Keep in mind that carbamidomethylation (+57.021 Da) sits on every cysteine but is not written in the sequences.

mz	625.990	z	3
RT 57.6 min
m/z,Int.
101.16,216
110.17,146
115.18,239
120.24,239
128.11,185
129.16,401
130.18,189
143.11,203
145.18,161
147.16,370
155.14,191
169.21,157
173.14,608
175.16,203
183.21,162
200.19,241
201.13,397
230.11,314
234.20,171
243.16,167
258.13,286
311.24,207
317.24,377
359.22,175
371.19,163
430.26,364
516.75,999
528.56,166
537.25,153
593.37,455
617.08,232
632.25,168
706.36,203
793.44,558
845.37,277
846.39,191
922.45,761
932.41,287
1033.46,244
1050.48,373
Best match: IFRDGQQVSDLELAER (90%)
PTMs: none
Chemical formula: C80H130N24O28
Theoretical neutral mass: 1874.9486 Da
Bond coverage: 3 of 15
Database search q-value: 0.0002
Protein: Uncharacterized protein (SPN3US_0029, G5DEC2)
Protein positions: 133-148
Organism: Salmonella phage
Annotation: 175.16 is y(1) +R, 932.41 is y(8), 359.22 is b(6)(2+), 243.16 is b(2)-H2O, 516.75 is y(9)(2+) or b(9)(2+), 845.37 is y(7) or b(7)

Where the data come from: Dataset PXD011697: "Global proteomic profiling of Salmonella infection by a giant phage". The sample was obtained from Salmonella phage SPN3US. Recorded for this sample: material: cells; medium: M9CA medium with glucose. Digestion of the proteins employed trypsin. The data come from Orbitrap Fusion Lumos. Fragment masses are of low resolution, good to about 0.5 m/z.